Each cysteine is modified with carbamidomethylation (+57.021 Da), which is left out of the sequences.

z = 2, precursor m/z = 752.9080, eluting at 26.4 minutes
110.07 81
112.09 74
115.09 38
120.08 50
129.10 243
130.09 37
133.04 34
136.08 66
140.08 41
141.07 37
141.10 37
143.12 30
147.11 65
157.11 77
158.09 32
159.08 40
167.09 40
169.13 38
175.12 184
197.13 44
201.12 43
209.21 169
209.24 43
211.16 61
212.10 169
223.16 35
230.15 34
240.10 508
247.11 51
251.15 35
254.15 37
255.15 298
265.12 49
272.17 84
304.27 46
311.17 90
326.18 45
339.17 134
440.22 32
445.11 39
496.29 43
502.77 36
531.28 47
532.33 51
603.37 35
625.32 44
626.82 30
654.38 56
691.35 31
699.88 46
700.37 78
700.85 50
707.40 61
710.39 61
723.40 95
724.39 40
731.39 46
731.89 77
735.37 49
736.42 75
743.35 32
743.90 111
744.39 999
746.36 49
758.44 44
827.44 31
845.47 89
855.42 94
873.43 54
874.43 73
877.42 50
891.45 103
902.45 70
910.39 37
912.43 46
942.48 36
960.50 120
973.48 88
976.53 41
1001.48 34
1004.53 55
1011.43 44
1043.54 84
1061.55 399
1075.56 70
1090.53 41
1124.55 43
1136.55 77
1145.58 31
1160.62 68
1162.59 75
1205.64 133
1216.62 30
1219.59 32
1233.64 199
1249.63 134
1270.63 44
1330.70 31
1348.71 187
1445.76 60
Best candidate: RVLYACQLASAPR
ID confidence: 99%
Modifications: only the fixed ones | Formula: C65H109N21O18S | Calculated monoisotopic mass: 1503.7980 Da | Precursor mass error: +2.3 ppm | Matched intensity: 43% | Bond coverage: 11 of 12 | Taxon: Toxoplasma gondii | Precursor neutral mass: 1503.801 Da | Order not fixed by the main ion series: C6-Q7
Peaks accounted for:
112.09	imm(R-NH3)
133.04	imm(C(cam))
136.08	imm(Y)
157.11	y1-H2O+
158.09	y1-NH3+
175.12	y1+
255.15	y2-NH3+
272.17	y2+
326.18	y3-NH3+
502.77	b8++
532.33	b4+
603.37	b5+
625.32	y11++
743.90	parent-H2O++
744.39	parent-NH3++
746.36	b6-NH3+
873.43	b7-H2O+
874.43	b7-NH3+
891.45	b7+
902.45	y8+
973.48	y9+
1004.53	b8+
1075.56	b9+
1136.55	y10+
1145.58	b10-NH3+
1162.59	b10+
1205.64	a11+
1216.62	b11-NH3+
1233.64	b11+
1249.63	y11+
1330.70	b12+
1348.71	y12+

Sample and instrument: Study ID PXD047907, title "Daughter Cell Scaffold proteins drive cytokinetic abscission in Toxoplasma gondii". Organism: Toxoplasma gondii GT1. Conditions of this sample: material: tachyzoites. Digestion enzyme: trypsin. Spectra were acquired on Q Exactive.